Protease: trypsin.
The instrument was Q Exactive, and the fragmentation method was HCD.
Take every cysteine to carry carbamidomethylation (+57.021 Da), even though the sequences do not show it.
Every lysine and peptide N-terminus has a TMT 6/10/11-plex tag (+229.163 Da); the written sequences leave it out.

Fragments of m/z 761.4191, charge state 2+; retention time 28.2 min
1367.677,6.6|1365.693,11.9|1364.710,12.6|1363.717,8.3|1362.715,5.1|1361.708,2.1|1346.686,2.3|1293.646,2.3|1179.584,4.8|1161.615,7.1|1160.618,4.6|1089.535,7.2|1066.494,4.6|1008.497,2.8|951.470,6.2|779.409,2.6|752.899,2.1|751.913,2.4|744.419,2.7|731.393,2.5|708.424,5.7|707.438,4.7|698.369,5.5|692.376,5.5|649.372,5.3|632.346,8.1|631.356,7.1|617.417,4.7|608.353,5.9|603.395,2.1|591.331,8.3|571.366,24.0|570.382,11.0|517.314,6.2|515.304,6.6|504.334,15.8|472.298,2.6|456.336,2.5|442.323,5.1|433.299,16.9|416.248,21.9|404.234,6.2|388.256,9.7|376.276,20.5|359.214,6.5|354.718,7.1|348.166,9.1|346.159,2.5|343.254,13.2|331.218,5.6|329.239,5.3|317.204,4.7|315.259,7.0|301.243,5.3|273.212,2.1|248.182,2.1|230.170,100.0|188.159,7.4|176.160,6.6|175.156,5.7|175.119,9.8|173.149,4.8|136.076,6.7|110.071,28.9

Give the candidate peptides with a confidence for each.
IIDCVGSDGK
Posterior probability: 0.99

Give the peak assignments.
y1+ at 376.28, y2+ at 433.30, y5+ at 692.38, y7+ at 951.47, y8+ at 1066.49, y9+ at 1179.58, b1+ at 343.25, b2+ at 456.34, b3+ at 571.37, b4+ at 731.39, b8+ at 1089.54, a1+ at 315.26, prec-NH3++ at 752.90, whole tag at 230.17

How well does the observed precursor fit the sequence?
Compared with the calculated m/z (761.4210), the error amounts to -2.5 ppm.

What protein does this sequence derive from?
Serine-protein kinase ATM (ATM, Q13315), residues 2701 to 2710.

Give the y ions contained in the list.
y1, y2, y5, y7, y8 and y9.